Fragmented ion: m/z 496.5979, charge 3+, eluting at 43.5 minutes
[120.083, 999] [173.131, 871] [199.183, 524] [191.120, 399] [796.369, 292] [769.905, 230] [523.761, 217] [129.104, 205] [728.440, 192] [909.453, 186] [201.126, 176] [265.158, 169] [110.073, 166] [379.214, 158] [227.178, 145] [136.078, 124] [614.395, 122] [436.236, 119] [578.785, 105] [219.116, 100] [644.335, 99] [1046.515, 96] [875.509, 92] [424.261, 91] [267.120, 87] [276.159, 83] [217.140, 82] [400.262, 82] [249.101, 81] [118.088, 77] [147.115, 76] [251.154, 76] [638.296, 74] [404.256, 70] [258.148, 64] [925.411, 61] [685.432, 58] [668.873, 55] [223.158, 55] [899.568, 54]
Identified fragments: 436.24 [y3 +FNR] | 638.30 [y5 +SD] | 796.37 [y7 +GT] | 909.45 [y8 +L] | 1046.52 [y9 +H] | 523.76 [y9++] | 644.34 [y11++ +IQ] | 201.13 [b2 +SL] | 578.79 [y10-H2O++] | 424.26 [b4-H2O] | 173.13 [a2] | 223.16 [internal-HL-CO] | 251.15 [internal-HL] | 379.21 [internal-IQH] | 110.07 [imm. H] | 120.08 [imm. F]
Potential peptides: {"SLIQHLGTSDFNR": "secure"}
PTMs: none
Chemical formula: C64H102N20O21
Calculated monoisotopic mass: 1486.7528 Da
Mass error: +12.8 ppm
Neutral mass: 1486.772 Da
Order not shown by the fragments: S1-L2, I3-Q4, G7-T8, S9-D10, F11-R13
Likely co-fragmented peptide: LIAFSDDGQHTLAPIKEK, 4+, precursor 496.53. Ions: 147.12 [y1] | 227.18 [b2] | 276.16 [y2] | 404.26 [y3] | 614.40 [y5] | 685.43 [y6] | 899.57 [y8]

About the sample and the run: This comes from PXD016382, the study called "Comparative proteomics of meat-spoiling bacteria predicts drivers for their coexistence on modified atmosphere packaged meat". Conditions of this sample: material: bacterial cells; medium: meat simulation medium; time: exponential growth phase. The digesting enzyme was trypsin. MS instrument: Q Exactive HF-X | fragmentation: HCD.